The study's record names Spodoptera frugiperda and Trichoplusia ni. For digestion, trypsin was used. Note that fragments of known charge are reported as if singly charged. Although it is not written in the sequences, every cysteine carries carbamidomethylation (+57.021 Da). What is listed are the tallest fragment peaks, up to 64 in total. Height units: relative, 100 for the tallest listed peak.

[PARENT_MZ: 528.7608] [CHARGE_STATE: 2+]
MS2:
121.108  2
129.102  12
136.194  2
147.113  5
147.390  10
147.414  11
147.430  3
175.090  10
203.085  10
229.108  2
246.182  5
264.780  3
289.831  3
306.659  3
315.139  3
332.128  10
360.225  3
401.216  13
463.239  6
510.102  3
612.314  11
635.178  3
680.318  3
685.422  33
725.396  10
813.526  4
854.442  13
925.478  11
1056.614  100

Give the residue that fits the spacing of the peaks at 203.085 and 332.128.
The residue matching the gap of 129.043 is glutamate (E), residue mass 129.043.

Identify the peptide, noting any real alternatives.
1) MAELHDNVK: 99%

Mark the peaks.
y7+ = 854.44, y1-H2O+ = 129.10, y8+ = 925.48, y5+ = 612.31, a2+ = 175.09, b2+ = 203.09, b3+ = 332.13, y6+ = 725.40, y8++ = 463.24, y1+ = 147.11, y2+ = 246.18, y5++ = 306.66, y3+ = 360.23

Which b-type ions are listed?
b2 and b3.

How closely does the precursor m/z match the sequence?
The error is +0.1 ppm, given a calculated m/z of 528.7608.

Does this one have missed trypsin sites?
It has none.

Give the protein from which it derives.
Iron-sulfur clusters transporter ABCB7, mitochondrial (LOC113502724, A0A7E5WHH6, Trichoplusia ni), residues 589 to 597.